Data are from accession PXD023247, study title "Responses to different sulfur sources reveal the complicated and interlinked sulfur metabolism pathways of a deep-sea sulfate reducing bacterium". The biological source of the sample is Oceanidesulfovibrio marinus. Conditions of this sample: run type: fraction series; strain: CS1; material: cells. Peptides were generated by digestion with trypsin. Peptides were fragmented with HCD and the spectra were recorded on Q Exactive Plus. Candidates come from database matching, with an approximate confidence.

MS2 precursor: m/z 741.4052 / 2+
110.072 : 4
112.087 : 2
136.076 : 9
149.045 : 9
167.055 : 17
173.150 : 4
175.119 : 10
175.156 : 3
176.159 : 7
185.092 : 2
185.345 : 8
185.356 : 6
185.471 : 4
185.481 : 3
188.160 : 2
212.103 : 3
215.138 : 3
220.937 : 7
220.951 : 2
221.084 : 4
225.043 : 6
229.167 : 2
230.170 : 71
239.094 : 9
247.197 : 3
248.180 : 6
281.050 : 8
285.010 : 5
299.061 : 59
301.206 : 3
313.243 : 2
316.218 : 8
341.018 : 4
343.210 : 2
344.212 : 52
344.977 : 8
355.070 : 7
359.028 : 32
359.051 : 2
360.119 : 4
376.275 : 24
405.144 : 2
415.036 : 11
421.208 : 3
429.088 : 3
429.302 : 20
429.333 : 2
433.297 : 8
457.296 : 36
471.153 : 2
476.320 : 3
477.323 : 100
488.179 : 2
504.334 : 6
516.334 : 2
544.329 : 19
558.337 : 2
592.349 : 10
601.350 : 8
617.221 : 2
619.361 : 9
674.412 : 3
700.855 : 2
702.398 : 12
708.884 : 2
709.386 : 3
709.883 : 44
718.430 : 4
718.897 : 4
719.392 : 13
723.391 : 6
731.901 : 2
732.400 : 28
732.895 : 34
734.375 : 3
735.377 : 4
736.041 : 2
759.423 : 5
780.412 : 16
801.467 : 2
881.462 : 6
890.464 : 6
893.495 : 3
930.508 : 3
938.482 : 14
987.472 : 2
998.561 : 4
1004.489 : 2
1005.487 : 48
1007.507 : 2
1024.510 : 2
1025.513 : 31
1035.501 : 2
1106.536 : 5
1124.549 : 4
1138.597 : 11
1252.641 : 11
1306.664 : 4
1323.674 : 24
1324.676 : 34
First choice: [TMT6plex]-NISGTGMDTK[TMT6plex]
Conf.: 99%
Monoisotopic mass: 1480.7961 Da; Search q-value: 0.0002; Measured neutral mass: 1480.796 Da
Ions assigned: [(230.170, "cleaved tag"), (316.218, "a1"), (344.212, "b1"), (376.275, "y1"), (405.144, "internal-TGMD"), (429.302, "a2"), (457.296, "b2"), (477.323, "y2"), (516.334, "a3"), (544.329, "b3"), (592.349, "y3"), (601.350, "b4"), (702.398, "b5"), (723.391, "y4"), (732.400, "prec-H2O 2+"), (732.895, "prec-NH3 2+"), (759.423, "b6"), (780.412, "y5"), (881.462, "y6"), (890.464, "b7"), (938.482, "y7"), (987.472, "b8-H2O"), (1005.487, "b8"), (1007.507, "y8-H2O"), (1025.513, "y8"), (1106.536, "b9"), (1138.597, "y9")]